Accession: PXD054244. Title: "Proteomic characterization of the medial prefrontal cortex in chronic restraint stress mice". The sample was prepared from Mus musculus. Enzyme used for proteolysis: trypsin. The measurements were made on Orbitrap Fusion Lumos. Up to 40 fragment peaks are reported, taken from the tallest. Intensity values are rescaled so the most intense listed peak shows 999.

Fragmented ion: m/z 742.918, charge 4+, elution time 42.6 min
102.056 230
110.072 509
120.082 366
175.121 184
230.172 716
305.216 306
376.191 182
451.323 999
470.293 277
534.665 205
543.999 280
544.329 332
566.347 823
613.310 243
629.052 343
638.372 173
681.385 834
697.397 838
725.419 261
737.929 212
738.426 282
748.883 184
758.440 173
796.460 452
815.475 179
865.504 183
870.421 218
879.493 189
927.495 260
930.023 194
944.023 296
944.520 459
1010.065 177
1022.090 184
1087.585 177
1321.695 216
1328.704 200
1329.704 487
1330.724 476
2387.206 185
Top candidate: [+304.2071]-SK[+304.2071]DK[+304.2071]EEPWEMVMDK[+304.2071] [99%]
Modifications: a TMTpro tag on the N-terminus, a TMTpro tag on K2, a TMTpro tag on K4 and a TMTpro tag on K14 | Chemical formula: C107[13C]28H218N22[15N]8O38S2 | Calculated monoisotopic mass: 2967.6192 Da | Backbone bonds with an ion: 8 of 13 | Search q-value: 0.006 | Protein match: StAR-related lipid transfer protein 7, mitochondrial (Stard7, Q8R1R3) | Residues: 137-150 | Observed mass: 2967.643 Da | Order taken from the database: S1-D3, K4-E6, P7-W8
Interpreted peaks: 451.32 (y1); 697.40 (y3); 681.39 (b9^3); 566.35 (y2); 796.46 (y4); 544.33 (b6^3 isotope); 305.22 (cleaved tag); 544.00 (b6^3); 470.29 (b3^2); 927.50 (y5); 613.31 (y7-NH3^2); 102.06 (imm(E)); 815.48 (b6^2); 638.37 (b8^3)